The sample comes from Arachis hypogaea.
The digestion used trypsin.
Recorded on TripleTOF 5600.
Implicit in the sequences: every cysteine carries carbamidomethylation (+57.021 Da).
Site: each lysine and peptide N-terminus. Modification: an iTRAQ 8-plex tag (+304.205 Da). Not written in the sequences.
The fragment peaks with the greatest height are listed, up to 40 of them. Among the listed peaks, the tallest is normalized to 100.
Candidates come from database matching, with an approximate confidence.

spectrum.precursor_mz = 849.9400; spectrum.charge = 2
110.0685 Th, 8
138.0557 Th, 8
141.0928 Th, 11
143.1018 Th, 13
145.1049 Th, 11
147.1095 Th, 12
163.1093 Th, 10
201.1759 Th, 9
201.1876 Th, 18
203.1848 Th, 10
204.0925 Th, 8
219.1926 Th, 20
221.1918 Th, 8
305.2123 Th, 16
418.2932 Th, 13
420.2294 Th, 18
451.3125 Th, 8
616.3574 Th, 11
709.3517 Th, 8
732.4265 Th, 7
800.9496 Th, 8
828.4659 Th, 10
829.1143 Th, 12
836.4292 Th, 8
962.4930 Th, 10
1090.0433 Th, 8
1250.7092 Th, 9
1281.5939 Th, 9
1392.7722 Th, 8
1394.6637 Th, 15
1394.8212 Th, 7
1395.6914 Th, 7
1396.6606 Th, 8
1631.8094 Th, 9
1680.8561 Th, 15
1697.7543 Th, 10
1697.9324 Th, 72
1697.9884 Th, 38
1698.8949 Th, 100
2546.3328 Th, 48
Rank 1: LGEQMVSTSEGTR
How sure: uncertain
Measured neutral mass: 1697.865 Da
Peak identities:
tag ion 305.2123
b1 418.2932
b4 732.4265
y12 1281.5939